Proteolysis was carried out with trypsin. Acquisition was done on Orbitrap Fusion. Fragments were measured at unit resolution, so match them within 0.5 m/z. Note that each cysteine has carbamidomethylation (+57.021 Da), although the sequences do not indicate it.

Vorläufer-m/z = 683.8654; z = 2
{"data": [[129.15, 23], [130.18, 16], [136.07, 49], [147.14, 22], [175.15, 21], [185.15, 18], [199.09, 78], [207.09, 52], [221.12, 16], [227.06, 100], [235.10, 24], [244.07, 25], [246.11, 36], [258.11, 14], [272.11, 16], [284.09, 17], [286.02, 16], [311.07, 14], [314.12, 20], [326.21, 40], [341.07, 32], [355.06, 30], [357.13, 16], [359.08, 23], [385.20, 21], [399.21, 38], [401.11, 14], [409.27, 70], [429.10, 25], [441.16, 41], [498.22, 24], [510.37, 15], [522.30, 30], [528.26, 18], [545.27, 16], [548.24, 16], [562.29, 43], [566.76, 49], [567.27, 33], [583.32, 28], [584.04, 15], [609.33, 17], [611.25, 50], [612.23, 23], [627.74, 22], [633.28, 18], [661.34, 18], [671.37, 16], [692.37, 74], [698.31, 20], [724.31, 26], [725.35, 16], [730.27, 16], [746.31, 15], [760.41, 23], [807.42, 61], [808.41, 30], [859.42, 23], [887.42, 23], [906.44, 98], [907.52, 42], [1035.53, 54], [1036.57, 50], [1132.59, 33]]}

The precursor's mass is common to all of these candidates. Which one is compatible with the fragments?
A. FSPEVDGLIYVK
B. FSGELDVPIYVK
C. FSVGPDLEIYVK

Candidate A, FSPEVDGLIYVK. Count of matched b and y ions: 11 for A, 7 for B and 7 for C.

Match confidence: very high, 99%
Interpreted peaks:
  147.14 y1
  246.11 y2
  409.27 y3
  522.30 y4
  692.37 y6
  807.42 y7
  906.44 y8
  1035.53 y9
  1132.59 y10
  566.76 y10 2+
  235.10 b2
  129.15 y1-H2O
  314.12 b3-H2O
  207.09 a2
  136.07 Imm-Y
  808.41 y7 13C
  907.52 y8 13C